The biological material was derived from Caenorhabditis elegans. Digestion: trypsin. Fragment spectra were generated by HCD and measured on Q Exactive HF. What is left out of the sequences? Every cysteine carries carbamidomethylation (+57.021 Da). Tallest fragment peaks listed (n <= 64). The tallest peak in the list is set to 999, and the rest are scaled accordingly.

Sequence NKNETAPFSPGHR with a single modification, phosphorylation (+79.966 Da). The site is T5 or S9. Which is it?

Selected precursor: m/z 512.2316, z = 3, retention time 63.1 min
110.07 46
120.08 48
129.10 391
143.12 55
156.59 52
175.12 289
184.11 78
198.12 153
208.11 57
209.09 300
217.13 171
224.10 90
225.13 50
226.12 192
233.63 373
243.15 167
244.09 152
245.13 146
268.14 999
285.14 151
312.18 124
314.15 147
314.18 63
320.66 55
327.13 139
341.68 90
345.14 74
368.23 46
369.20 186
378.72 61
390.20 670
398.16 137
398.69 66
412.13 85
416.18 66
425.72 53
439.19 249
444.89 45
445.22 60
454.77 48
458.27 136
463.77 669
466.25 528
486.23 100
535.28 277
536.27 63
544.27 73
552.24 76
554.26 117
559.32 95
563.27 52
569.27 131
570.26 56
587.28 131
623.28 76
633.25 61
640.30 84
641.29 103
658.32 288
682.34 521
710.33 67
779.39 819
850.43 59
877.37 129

Compatible with y7(2+) at 439.19, b5 at 587.28 and b6 at 658.32: S9. Not compatible: T5. The modification is assigned to S9: NKNETAPFS(ph)PGHR.

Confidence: good, 95%
Peak labels: y5-98(2+) at 268.14 | y7-98 at 779.39 | y7-98(2+) at 390.20 | y4 at 466.25 | y6-98 at 682.34 | y4(2+) at 233.63 | y1 at 175.12 | b6 at 658.32 | y5-98 at 535.28 | y7(2+) at 439.19 | b2-17 at 226.12 | y3 at 369.20 | internal-PF-28 at 217.13 | b2 at 243.15 | internal-NE at 244.09 | b5-18(2+) at 285.14 | internal-PF at 245.13 | internal-NET-18 at 327.13 | b5 at 587.28 | b5-18 at 569.27 | y7 at 877.37 | y2 at 312.18 | b6-17 at 641.29 | b4 at 486.23 | y6-98(2+) at 341.68 | internal-PFS(ph) at 412.13 | b6-18 at 640.30 | internal-NET at 345.14 | internal-NETA at 416.18 | y5 at 633.25 | y8-98 at 850.43 | b5-17 at 570.26 | b6-18(2+) at 320.66 | y8-98(2+) at 425.72 | b11-98(2+) at 563.27 | y2(2+) at 156.59 | b2-18 at 225.13 | imm. F at 120.08 | imm. H at 110.07